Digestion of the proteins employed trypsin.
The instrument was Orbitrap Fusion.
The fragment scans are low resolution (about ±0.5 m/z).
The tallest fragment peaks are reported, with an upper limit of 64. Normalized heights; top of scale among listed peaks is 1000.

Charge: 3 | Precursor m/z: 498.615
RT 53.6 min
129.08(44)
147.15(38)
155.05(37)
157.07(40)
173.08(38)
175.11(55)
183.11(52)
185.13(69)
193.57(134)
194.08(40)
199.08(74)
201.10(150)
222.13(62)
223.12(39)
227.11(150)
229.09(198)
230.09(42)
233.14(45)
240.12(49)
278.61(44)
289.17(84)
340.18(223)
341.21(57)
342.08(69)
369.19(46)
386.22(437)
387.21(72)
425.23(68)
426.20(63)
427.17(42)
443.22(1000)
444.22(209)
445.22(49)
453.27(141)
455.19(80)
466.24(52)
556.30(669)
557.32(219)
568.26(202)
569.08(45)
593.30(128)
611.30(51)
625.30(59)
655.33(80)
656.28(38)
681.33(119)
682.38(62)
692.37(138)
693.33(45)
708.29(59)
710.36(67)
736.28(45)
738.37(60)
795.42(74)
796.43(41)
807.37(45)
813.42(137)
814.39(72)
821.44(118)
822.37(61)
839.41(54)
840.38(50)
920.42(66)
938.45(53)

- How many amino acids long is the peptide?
  The peptide has 15 residues.

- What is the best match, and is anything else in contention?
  {"IDPELIGTVIGPGGR": 0.99}

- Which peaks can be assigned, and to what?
  443.22: y5
556.30: y6
386.22: y4
557.32: y6 iso1
444.22: y5 iso1
568.26: b5
229.09: b2
201.10: a2
813.42: y9
193.57: y4++
681.33: b6
821.44: b8-H2O
289.17: y3
655.33: y7
455.19: b4
795.42: y9-H2O
387.21: y4 iso1
814.39: y9 iso1
425.23: y5-H2O
682.38: b6 iso1
222.13: y5++
822.37: b8-H2O iso1
738.37: b7
175.11: y1
839.41: b8
938.45: b9
369.19: y4-NH3
569.08: b5 iso1
278.61: y6++
157.07: y1-H2O
656.28: y7 iso1

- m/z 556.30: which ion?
  mz=556.30; ion=y6; description=the last 6 residues (IGPGGR), charge 1+